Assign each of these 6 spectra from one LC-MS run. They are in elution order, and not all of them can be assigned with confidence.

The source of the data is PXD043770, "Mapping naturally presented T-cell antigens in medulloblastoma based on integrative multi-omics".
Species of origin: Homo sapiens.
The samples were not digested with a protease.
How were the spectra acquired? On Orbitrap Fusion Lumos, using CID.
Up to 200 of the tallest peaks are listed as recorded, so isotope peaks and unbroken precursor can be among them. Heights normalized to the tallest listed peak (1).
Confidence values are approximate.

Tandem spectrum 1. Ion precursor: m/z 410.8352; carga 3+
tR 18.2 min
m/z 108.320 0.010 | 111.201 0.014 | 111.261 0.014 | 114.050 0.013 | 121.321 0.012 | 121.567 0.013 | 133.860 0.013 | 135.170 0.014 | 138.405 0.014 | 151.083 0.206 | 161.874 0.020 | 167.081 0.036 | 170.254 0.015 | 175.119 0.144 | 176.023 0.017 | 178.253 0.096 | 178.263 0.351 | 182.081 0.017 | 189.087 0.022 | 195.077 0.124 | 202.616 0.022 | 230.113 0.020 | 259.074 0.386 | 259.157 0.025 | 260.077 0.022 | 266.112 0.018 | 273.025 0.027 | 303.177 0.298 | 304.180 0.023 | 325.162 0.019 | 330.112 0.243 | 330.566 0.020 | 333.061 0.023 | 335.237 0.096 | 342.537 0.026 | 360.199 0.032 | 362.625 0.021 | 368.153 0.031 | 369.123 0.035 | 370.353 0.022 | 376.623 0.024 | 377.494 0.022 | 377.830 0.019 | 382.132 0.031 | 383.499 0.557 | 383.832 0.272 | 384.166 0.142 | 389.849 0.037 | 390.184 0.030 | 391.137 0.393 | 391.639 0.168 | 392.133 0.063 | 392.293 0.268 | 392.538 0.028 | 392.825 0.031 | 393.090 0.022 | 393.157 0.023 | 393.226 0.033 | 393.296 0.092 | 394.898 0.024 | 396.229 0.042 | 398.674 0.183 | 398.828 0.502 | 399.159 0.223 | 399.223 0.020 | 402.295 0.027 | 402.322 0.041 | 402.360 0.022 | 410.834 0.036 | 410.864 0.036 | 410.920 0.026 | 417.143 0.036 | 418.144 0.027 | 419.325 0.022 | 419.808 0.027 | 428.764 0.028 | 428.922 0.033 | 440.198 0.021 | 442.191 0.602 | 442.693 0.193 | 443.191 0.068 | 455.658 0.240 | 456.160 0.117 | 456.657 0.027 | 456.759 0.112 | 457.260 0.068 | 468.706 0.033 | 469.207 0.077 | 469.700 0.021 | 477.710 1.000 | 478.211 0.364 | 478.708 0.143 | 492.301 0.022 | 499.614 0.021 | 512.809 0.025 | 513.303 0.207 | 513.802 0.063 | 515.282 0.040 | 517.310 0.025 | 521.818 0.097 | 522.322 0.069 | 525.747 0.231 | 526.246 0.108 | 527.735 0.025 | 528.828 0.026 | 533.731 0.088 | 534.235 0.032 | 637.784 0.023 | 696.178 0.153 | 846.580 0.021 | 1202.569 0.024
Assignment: no confident match

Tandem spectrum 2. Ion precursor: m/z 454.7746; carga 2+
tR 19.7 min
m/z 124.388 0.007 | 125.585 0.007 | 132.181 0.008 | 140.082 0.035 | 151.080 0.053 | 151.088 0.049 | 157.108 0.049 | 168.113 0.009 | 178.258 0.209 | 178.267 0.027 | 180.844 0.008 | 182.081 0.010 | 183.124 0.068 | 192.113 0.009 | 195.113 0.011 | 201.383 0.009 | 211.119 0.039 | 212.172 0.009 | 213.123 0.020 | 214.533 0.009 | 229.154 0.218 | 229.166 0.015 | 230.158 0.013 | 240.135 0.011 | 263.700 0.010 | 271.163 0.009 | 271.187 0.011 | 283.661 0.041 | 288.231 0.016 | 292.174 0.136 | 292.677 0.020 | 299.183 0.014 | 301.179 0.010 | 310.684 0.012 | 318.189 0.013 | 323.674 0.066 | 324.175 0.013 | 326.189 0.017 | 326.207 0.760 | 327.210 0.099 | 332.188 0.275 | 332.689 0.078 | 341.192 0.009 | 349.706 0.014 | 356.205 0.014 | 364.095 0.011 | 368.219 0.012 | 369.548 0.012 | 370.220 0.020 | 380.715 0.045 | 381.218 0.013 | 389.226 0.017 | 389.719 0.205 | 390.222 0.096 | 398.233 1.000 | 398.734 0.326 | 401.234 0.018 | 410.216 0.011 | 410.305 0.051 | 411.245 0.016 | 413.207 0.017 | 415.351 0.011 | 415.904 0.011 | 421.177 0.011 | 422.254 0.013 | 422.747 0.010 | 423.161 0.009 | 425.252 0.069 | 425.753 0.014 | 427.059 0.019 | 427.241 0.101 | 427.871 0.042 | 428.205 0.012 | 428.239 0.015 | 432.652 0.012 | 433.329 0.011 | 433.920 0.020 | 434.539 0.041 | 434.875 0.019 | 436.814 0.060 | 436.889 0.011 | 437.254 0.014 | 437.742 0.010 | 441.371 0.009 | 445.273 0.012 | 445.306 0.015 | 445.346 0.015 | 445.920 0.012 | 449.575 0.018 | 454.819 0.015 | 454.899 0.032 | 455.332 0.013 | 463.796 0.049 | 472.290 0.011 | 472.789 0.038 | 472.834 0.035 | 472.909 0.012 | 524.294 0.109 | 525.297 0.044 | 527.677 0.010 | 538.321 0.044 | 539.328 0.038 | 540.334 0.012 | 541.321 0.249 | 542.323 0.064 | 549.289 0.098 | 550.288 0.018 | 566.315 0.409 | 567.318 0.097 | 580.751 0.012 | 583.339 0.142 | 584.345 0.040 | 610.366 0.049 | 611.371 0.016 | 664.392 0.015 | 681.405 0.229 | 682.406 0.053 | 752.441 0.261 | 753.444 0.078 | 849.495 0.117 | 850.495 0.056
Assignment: RAARGAPPL, very likely
Monoisotopic mass: 907.5352 Da
Residues the ladder does not order: R4-A6
Ion assignments: 195.11 is int(PP), 211.12 is b2-NH3, 229.15 is y2, 230.16 is y2 isotope, 271.19 is a3, 283.66 is b6-NH3++, 292.17 is b6++, 292.68 is b6++ isotope, 299.18 is b3, 326.21 is y3, 327.21 is y3 isotope, 332.19 is b7-NH3++, 332.69 is b7-NH3++ isotope, 356.21 is int(AARG), 380.72 is b8-NH3++, 381.22 is b8-NH3++ isotope, 389.23 is b8++, 566.32 is b6-NH3, 567.32 is b6-NH3 isotope, 583.34 is b6, 584.35 is b6 isotope, 610.37 is y6, 611.37 is y6 isotope, 681.41 is y7, 682.41 is y7 isotope, 752.44 is y8, 753.44 is y8 isotope

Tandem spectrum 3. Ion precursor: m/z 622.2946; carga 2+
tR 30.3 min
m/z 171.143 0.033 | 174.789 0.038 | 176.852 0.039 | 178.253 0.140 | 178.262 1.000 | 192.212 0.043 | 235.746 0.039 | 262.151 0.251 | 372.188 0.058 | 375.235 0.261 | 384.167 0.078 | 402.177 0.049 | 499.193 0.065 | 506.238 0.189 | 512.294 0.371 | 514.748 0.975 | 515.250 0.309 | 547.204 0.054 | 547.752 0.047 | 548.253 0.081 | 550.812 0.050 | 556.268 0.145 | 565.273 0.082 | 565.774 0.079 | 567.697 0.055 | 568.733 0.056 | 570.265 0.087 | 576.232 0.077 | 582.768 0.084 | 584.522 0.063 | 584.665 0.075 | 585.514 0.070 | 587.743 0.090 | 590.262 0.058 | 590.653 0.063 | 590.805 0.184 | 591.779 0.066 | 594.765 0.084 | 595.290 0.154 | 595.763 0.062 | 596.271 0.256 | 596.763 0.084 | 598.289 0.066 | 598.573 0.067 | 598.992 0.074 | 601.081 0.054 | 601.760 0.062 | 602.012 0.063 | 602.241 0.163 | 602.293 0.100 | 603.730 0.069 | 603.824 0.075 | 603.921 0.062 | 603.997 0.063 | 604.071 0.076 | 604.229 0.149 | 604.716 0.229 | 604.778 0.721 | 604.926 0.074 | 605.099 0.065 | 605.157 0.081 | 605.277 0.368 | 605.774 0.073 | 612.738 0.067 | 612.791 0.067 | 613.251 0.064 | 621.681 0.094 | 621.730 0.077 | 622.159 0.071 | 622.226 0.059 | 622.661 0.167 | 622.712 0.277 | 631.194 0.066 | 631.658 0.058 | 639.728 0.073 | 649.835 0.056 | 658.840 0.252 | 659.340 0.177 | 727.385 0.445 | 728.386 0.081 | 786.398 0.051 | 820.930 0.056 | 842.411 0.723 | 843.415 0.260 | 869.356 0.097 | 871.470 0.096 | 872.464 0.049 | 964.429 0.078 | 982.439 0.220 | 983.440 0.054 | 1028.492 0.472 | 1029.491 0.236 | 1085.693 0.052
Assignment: WGASDSHAGVRT, likely
Ion assignments: 375.24 is y3, 384.17 is b4-H2O, 402.18 is b4, 499.19 is b5-H2O, 727.39 is y7, 728.39 is y7 isotope, 842.41 is y8, 843.42 is y8 isotope, 869.36 is b9

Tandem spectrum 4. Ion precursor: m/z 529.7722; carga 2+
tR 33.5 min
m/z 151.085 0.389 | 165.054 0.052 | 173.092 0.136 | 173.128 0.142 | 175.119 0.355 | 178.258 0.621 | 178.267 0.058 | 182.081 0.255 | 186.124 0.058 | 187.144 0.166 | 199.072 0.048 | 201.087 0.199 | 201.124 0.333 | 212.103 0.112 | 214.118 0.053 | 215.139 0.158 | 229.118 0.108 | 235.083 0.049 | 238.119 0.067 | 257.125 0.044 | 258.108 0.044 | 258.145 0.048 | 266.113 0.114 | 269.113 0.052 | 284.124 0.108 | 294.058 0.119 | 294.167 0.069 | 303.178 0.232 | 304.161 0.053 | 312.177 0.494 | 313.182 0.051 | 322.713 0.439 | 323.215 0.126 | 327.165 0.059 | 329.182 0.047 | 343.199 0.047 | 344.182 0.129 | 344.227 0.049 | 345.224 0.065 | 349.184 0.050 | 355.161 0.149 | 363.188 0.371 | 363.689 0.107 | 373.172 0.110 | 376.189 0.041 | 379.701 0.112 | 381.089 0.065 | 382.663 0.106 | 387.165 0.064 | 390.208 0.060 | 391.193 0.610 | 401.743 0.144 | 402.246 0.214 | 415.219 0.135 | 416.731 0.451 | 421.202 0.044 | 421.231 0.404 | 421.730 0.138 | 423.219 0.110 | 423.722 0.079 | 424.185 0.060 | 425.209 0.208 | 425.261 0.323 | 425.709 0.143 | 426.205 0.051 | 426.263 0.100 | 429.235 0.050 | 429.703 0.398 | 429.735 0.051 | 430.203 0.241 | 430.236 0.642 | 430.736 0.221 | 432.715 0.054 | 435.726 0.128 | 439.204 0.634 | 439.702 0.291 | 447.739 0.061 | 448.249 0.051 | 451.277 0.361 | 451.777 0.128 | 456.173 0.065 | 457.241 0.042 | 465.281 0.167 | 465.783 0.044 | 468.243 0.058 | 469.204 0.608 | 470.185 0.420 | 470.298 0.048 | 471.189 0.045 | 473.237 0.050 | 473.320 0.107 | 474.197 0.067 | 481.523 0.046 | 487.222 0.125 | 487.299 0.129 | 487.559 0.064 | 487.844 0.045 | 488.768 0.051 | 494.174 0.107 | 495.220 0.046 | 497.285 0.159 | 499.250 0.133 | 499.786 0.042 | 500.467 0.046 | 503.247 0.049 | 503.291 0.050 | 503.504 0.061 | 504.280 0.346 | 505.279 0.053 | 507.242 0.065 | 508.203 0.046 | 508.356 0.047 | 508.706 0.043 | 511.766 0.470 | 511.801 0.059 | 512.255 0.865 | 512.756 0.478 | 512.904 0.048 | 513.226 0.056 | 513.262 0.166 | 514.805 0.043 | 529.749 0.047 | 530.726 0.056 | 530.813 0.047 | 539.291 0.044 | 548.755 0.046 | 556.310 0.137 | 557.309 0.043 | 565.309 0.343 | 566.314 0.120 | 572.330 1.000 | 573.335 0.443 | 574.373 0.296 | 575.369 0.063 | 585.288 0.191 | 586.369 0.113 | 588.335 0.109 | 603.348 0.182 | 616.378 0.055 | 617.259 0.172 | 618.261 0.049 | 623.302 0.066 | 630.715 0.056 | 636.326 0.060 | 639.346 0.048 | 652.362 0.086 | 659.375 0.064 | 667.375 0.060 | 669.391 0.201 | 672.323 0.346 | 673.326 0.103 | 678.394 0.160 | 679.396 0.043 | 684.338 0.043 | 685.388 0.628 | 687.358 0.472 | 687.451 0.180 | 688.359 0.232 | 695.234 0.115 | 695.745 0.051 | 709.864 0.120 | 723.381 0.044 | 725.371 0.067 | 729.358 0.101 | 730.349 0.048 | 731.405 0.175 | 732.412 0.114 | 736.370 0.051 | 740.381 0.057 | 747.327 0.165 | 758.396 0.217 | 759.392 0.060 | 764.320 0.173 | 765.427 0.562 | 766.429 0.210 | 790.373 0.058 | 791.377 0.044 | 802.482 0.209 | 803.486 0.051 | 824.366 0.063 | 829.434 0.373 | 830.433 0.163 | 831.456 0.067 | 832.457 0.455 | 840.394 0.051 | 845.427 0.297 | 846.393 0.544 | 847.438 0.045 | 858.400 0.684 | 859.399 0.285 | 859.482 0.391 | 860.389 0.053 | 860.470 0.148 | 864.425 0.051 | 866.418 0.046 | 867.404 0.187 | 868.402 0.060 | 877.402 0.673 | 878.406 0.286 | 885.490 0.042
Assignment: QTAADFIHR, near certain
Monoisotopic mass: 1057.5305 Da
Residues the ladder does not order: Q1-T2
Ion assignments: 175.12 is y1, 212.10 is b2-H2O, 258.11 is int(AAD), 284.12 is b3-NH3, 294.17 is y2-H2O, 312.18 is y2, 313.18 is y2 isotope, 344.18 is y5++, 355.16 is b4-NH3, 376.19 is int(DFI), 379.70 is y6++, 415.22 is y7++, 425.26 is y3, 426.26 is y3 isotope, 469.20 is b5-H2O, 470.19 is b5-NH3, 471.19 is b5-NH3 isotope, 572.33 is y4, 573.34 is y4 isotope, 617.26 is b6-NH3, 618.26 is b6-NH3 isotope, 687.36 is y5, 688.36 is y5 isotope, 729.36 is b7-H2O, 740.38 is y6-H2O, 758.40 is y6, 829.43 is y7, 830.43 is y7 isotope, 866.42 is b8-H2O, 867.40 is b8-NH3, 868.40 is b8-NH3 isotope
Further peaks fit a co-eluting peptide: TVQQVISER [z=2] - 201.12 is b2, 304.16 is y2, 329.18 is b3, 391.19 is y3, 457.24 is b4, 504.28 is y4, 556.31 is b5, 603.35 is y5, 669.39 is b6, 731.41 is y6

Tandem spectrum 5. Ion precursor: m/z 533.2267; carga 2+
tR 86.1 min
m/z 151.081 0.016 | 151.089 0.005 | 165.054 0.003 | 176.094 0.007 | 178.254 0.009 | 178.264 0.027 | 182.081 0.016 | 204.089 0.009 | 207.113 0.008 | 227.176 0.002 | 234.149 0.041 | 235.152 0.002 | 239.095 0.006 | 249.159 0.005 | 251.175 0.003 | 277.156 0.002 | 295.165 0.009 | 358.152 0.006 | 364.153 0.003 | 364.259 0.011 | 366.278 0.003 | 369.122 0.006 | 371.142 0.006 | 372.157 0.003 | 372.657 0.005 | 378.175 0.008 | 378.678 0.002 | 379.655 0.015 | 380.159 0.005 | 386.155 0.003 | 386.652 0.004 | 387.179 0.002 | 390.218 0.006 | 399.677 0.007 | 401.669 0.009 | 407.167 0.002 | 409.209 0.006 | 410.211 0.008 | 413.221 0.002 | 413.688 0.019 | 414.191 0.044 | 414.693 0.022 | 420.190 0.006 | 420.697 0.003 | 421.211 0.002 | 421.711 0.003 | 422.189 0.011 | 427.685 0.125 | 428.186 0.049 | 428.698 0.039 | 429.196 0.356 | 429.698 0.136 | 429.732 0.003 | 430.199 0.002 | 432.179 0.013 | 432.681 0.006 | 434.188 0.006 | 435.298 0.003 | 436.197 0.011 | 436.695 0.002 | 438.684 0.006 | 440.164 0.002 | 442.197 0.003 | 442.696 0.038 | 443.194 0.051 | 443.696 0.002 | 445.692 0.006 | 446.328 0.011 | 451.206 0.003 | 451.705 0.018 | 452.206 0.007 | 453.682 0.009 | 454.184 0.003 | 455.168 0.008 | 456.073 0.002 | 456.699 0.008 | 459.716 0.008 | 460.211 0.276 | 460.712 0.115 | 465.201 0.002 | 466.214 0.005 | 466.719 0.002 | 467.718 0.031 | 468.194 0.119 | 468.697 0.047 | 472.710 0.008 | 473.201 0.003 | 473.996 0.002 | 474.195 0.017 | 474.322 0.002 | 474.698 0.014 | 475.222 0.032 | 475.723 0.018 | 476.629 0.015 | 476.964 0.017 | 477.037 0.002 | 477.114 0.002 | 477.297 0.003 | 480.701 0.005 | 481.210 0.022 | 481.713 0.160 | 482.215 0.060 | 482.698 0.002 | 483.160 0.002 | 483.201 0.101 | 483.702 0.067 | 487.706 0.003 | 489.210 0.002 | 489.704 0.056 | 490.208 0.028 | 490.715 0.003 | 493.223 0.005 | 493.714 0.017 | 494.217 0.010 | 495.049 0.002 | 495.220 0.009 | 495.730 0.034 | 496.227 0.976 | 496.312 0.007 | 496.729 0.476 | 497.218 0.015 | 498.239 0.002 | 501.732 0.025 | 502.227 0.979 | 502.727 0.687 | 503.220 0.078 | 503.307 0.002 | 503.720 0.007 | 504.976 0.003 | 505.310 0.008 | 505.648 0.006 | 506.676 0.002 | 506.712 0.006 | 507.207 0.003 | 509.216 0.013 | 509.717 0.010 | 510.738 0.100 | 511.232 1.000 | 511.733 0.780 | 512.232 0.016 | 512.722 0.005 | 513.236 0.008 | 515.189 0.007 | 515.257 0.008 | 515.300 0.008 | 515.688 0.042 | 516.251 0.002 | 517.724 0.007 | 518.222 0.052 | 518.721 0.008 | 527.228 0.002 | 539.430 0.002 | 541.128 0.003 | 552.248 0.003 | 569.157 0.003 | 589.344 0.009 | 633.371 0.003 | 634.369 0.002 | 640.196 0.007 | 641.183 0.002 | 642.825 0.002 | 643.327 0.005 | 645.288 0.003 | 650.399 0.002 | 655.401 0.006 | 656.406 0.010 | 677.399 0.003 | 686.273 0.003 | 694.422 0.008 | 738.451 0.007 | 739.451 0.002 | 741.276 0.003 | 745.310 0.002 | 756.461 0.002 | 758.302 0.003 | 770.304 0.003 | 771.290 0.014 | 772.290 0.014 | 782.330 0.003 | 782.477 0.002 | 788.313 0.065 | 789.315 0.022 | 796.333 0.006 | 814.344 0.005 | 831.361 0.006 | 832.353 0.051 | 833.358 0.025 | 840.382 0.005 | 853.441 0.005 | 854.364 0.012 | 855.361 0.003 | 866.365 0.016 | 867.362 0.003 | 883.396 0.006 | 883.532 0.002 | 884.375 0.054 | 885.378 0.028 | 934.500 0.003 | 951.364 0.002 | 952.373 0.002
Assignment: none found

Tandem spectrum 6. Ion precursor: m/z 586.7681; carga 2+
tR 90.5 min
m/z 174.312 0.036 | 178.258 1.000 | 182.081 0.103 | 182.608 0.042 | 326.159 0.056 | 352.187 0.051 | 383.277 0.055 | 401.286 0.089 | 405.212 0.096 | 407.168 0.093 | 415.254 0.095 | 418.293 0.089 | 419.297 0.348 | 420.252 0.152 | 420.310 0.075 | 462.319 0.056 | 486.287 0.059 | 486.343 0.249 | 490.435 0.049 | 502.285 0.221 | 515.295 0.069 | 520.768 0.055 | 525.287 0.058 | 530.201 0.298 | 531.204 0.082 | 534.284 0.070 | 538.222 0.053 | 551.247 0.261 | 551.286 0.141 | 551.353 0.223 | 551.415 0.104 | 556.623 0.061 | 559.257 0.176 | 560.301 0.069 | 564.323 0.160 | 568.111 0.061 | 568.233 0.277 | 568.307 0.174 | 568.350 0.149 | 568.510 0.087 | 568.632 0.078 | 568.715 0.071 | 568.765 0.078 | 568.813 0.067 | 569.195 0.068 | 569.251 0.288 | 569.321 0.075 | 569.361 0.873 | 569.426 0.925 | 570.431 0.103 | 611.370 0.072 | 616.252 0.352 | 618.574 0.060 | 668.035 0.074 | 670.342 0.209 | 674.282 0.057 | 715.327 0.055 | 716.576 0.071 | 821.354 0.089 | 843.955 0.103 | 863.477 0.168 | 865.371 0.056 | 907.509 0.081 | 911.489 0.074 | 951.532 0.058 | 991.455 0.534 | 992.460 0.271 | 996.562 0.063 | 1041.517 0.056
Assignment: FFYESFGLY, toss-up
Ion assignments: 182.08 is y1, 352.19 is y3, 674.28 is b5, 715.33 is y6, 821.35 is b6, 991.46 is b8, 992.46 is b8 isotope